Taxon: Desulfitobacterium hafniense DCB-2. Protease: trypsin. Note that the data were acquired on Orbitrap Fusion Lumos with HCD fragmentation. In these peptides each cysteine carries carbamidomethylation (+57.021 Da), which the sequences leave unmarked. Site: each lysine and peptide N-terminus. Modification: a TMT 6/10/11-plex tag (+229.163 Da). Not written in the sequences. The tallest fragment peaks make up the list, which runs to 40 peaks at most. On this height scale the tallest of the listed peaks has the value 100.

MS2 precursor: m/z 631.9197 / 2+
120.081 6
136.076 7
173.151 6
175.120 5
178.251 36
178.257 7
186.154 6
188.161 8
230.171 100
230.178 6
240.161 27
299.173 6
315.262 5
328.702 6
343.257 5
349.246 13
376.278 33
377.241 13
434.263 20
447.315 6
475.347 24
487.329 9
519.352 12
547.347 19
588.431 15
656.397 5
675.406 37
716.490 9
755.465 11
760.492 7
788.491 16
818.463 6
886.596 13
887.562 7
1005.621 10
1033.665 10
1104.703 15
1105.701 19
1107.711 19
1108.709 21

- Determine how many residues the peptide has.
  Residue count: 7.

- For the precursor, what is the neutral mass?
  1261.825 Da, i.e. (m/z − 1.00728) × 2.

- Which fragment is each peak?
  376.278: y1 +K, 475.347: y2 +V, 588.431: y3 +I, 716.490: y4 +Q, 886.596: y6 +GI, 377.241: b1 +F, 434.263: b2 +G, 547.347: b3 +I, 675.406: b4 +Q, 788.491: b5 +I, 887.562: b6 +V, 349.246: a1, 519.352: a3, 760.492: a5, 299.173: int. GIQ, 120.081: imm. F, 230.171: intact tag

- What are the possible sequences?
  FGIQIVK (very strong)

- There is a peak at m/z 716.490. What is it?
  m/z 716.490 is due to y4, that is, the last 4 residues (QIVK), charge 1+.

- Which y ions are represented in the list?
  y1, y2, y3, y4 and y6.